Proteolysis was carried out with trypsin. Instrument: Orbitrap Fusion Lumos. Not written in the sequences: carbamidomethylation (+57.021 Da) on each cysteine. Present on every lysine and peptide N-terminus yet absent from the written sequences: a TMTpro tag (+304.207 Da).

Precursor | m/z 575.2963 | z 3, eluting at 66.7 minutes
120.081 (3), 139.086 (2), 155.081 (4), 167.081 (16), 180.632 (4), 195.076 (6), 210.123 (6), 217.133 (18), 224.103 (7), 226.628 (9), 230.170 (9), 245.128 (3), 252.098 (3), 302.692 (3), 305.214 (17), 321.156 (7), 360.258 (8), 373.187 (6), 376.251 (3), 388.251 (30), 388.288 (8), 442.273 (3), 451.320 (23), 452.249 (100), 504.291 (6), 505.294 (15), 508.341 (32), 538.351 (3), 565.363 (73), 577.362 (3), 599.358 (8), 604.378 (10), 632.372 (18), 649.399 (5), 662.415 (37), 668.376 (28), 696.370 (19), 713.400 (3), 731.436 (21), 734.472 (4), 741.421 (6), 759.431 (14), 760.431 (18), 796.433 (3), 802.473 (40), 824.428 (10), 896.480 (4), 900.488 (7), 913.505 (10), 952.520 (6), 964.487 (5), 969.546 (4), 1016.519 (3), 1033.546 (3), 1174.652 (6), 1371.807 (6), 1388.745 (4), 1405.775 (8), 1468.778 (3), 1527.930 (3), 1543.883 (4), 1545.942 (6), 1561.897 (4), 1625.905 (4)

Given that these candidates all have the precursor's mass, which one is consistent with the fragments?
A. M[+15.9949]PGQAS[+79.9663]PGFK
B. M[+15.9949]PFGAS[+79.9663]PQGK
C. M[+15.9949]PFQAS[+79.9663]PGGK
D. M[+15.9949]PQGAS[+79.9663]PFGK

C, i.e. M[+15.9949]PFQAS[+79.9663]PGGK. A count of matched b and y ions gives 2 for A, 5 for B, 7 for C and 3 for D.

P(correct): 99%
Ions assigned: Imm-F 120.081; internal PG 155.081; internal PF-CO 217.133; internal PF 245.128; whole tag 305.214; internal PFQ 373.187; y(1) 451.320; b(1) 452.249; y(2) 508.341; y(3) 565.363; b(3)-CH4SO 632.372; y(4) 662.415; a(3) 668.376; b(3) 696.370; y(5)-H3PO4 731.436; b(4)-CH4SO 760.431; a(4) 796.433; y(6)-H3PO4 802.473; b(4) 824.428; b(6)-H3PO4 964.487; y(9)-H3PO4 1174.652